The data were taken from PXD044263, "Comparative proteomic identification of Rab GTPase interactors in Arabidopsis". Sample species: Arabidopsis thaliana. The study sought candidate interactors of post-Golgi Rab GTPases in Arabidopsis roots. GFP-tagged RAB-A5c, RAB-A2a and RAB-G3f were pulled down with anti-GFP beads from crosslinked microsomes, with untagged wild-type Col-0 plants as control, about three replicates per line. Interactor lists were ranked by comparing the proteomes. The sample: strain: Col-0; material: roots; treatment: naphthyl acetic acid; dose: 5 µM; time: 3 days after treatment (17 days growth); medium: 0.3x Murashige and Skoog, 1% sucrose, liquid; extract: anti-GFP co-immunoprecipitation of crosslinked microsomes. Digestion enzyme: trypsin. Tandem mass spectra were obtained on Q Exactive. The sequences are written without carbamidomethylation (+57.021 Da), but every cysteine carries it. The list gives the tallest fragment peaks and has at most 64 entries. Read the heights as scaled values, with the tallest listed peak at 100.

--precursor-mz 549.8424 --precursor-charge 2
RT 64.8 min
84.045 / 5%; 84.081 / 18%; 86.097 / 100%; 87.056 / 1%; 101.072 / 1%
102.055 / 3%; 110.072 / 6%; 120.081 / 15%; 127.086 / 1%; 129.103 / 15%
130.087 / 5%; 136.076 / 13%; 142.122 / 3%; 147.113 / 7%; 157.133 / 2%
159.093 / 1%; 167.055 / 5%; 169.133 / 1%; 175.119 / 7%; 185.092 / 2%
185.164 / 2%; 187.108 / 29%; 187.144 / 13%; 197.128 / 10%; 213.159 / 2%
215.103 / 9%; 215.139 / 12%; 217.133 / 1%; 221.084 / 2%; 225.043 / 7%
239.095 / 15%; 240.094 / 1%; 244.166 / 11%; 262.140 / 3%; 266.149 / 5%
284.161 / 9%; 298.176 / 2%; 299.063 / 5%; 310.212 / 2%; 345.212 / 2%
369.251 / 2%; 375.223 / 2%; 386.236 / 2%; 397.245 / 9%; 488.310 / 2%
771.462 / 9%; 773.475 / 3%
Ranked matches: {"LTIPSVLIDK": "99%"}
Modifications: none
Theoretical neutral mass: 1097.6696 Da
Mass error: +0.6 ppm
Bond coverage: 6 of 9
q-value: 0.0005
Neutral mass: 1097.670 Da
Order not shown by the fragments: L1-T2, P4-V6
Marked peaks:
84.045 / 5% [unassigned]; 84.081 / 18% [immonium K-17]; 86.097 / 100% [immonium L/I]; 87.056 / 1% [unassigned]; 101.072 / 1% [unassigned]
102.055 / 3% [unassigned]; 110.072 / 6% [unassigned]; 120.081 / 15% [unassigned]; 127.086 / 1% [unassigned]; 129.103 / 15% [y1-18]
130.087 / 5% [y1-17]; 136.076 / 13% [unassigned]; 142.122 / 3% [unassigned]; 147.113 / 7% [y1]; 157.133 / 2% [unassigned]
159.093 / 1% [unassigned]; 167.055 / 5% [unassigned]; 169.133 / 1% [unassigned]; 175.119 / 7% [unassigned]; 185.092 / 2% [int. PS]
185.164 / 2% [int. VL-28]; 187.108 / 29% [int. SV]; 187.144 / 13% [a2]; 197.128 / 10% [b2-18]; 213.159 / 2% [int. VL]
215.103 / 9% [unassigned]; 215.139 / 12% [b2]; 217.133 / 1% [unassigned]; 221.084 / 2% [unassigned]; 225.043 / 7% [unassigned]
239.095 / 15% [unassigned]; 240.094 / 1% [unassigned]; 244.166 / 11% [unassigned]; 262.140 / 3% [y2]; 266.149 / 5% [int. PSV-18]
284.161 / 9% [int. PSV]; 298.176 / 2% [int. IPS]; 299.063 / 5% [unassigned]; 310.212 / 2% [b3-18]; 345.212 / 2% [unassigned]
369.251 / 2% [unassigned]; 375.223 / 2% [y3]; 386.236 / 2% [y7(2+)]; 397.245 / 9% [int. IPSV]; 488.310 / 2% [y4]
771.462 / 9% [y7]; 773.475 / 3% [unassigned]